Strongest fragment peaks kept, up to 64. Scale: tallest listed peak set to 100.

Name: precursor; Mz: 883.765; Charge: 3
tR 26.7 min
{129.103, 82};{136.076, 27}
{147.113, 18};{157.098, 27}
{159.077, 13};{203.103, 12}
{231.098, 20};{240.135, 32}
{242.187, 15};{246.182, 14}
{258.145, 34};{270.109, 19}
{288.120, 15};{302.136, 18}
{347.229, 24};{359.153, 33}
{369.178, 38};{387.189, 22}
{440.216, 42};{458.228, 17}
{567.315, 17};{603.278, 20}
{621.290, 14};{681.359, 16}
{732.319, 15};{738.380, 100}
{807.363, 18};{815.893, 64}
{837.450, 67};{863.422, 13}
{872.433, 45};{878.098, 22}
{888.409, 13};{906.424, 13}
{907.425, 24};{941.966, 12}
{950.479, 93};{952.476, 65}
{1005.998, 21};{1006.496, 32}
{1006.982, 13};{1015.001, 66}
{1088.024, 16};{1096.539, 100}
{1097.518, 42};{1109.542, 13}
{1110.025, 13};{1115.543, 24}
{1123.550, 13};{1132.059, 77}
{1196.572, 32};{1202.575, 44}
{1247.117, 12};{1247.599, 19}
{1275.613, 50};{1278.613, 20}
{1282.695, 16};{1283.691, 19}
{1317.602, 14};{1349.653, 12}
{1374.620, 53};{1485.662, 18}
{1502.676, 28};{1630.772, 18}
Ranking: {"VGTEAYEGVIKQGDSYDVGNGYTVK": 0.99}
PTMs: none; Chemical formula: C116H177N29O42; Calculated monoisotopic mass: 2648.2606 Da; Intensity explained: 85%; Cleavages seen: 22 of 24; From protein: S-layer protein (slp, Q6M088); Residues: 272-296; Observed mass: 2648.273 Da; Residues the ladder does not order: G8-V9, G21-Y22
Fragment ions:
  1096.539 y20^2
  738.380 y7
  950.479 y18^2
  129.103 a2
  1132.059 y21^2
  837.450 y8
  1015.001 y19^2
  952.476 y9
  815.893 y15^2
  1374.620 y13
  1275.613 y24^2
  872.433 y16^2
  1202.575 y11
  440.216 b5-18
  369.178 b4-18
  258.145 b3
  1006.496 y19-17^2
  240.135 b3-18
  1196.572 y22^2
  1502.676 y14
  157.098 b2
  136.076 Imm-Y
  1115.543 y10
  347.229 y3
  387.189 b4
  1005.998 y19-18^2
  231.098 TE internal
  603.278 b6-18
  270.109 GTE-18 internal
  1630.772 y15
  302.136 TEA internal
  1485.662 y14-17
  147.113 y1
  458.228 b5
  567.315 y5
  1088.024 y20-17^2
  681.359 y6
  242.187 IK internal
  288.120 GTE internal
  732.319 b7-18
  246.182 y2
  1317.602 y12
  621.290 b6
  888.409 b9-18
  159.077 GT internal
  906.424 b9
  863.422 y16-18^2
  941.966 y18-17^2
  203.103 TE-28 internal

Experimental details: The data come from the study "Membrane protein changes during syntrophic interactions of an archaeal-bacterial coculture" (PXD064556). The study covers Nitratidesulfovibrio vulgaris str. Hildenborough and Methanococcus maripaludis S2. The sample: treatment: monoculture; material: whole cells; medium: CCMA medium, anaerobic, 37 °C; time: stationary phase. Protein digestion was performed with trypsin. Fragmentation by HCD; spectra measured on Orbitrap Exploris 480.